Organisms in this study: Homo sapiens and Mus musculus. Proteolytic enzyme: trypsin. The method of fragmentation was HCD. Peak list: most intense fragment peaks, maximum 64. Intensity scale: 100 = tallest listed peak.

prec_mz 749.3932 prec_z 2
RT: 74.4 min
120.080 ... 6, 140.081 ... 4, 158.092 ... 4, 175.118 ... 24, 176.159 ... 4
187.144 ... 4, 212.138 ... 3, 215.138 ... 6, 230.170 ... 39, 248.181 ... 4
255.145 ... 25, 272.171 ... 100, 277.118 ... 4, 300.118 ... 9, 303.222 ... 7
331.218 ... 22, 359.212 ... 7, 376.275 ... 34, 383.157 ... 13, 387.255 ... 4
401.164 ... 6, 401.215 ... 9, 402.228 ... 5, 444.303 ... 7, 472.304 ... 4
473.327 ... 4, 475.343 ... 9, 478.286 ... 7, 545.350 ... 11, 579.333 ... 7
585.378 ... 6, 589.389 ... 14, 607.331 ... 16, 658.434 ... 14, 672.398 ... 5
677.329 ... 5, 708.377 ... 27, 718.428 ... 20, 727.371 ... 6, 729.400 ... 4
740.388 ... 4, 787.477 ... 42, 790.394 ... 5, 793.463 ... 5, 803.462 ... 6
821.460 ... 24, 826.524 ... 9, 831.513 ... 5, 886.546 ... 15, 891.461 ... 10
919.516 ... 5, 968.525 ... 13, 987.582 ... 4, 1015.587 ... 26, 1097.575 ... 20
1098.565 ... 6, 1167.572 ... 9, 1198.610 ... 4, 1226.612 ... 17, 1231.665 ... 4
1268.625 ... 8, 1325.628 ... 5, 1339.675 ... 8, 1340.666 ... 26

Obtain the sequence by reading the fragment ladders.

The precursor has m/z 749.3932 and charge 2+, which gives a neutral mass of 1496.772 Da.

Here is the y series, read from the C-terminus and starting from water plus a proton (19.018):
y1 175.118: +156.100 = R
y2 272.171: +97.053 = P
y3 401.215: +129.044 = E
y5 677.329: +276.114 = possibly E + F
y7 891.461: +214.132 = possibly L/I + T
y9 1167.572: +276.111 = possibly E + F
Gap from the last y ion to MH+: 330.21 = T with the terminal +229.16

b series, reading in from the N-terminus, initial value a proton (1.007):
b1 331.218: +330.211 = T with the terminal +229.16
b2 478.286: +147.068 = F
b3 607.331: +129.045 = E
b4 708.377: +101.046 = T
b5 821.460: +113.083 = L/I
b6 968.525: +147.065 = F
b7 1097.575: +129.050 = E
b8 1226.612: +129.037 = E
Remaining mass between the last b ion and MH+ - H2O: 253.16 = possibly P + R

The matching peptide is [+229.1629]-TFETIFEEPR; 1496.771 Da is its calculated mass. The mass differences alone cannot distinguish L from I.

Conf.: 0.99
Marked peaks:
- 272.171: y2
- 230.170: intact tag
- 708.377: b4
- 255.145: y2-NH3
- 821.460: b5
- 175.118: y1
- 331.218: b1
- 1097.575: b7
- 1226.612: b8
- 607.331: b3
- 968.525: b6
- 891.461: y7
- 401.215: y3
- 1167.572: y9
- 478.286: b2
- 303.222: a1
- 579.333: a3
- 120.080: immonium F
- 215.138: int(TI)
- 803.462: b5-H2O
- 793.463: a5
- 677.329: y5
- 277.118: int(FE)
- 158.092: y1-NH3
- 740.388: precursor-H2O²⁺
- 187.144: int(TI-CO)